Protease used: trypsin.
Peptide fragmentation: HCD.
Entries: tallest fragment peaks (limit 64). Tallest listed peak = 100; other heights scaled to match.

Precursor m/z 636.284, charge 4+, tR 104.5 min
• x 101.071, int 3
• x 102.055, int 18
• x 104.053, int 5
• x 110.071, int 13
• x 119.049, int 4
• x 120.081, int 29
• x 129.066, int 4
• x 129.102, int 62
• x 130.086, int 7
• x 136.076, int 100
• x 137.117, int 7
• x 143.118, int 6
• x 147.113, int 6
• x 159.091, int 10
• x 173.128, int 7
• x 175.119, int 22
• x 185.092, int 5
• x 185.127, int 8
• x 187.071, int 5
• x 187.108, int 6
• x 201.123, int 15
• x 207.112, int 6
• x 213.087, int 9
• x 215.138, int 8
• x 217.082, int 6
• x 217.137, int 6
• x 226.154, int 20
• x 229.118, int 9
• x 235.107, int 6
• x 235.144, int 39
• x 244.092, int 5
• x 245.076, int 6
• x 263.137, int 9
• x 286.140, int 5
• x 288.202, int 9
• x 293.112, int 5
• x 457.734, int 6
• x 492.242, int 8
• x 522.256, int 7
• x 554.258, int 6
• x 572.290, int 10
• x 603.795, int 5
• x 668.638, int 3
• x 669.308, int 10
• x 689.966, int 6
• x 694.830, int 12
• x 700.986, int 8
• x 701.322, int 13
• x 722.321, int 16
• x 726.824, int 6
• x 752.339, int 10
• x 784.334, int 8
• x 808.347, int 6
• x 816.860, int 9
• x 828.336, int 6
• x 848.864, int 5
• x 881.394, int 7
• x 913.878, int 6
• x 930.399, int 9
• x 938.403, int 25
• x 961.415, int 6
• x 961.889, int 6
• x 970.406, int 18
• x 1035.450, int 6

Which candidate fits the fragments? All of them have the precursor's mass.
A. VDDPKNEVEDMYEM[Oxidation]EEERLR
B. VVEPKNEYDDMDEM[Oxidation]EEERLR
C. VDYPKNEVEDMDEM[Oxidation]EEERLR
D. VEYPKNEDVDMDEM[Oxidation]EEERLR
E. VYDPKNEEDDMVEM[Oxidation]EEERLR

Candidate E.

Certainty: 0.98
Assignments: Y immonium = 136.076; a2 = 235.144; y15-CH4SO++ = 938.403; y1 = 175.119; y15++ = 970.406; E immonium = 102.055; y17+++ = 722.321; y11-CH4SO++ = 694.830; y12-CH4SO++ = 752.339; y10++ = 669.308; y13-CH4SO++ = 816.860; y2 = 288.202; b2 = 263.137; y12++ = 784.334; y8-CH4SO++ = 522.256; y16+++ = 689.966; y8++ = 554.258; y15-H2O++ = 961.415; y15-NH3++ = 961.889; y11++ = 726.824; y9++ = 603.795; y13++ = 848.864; M immonium = 104.053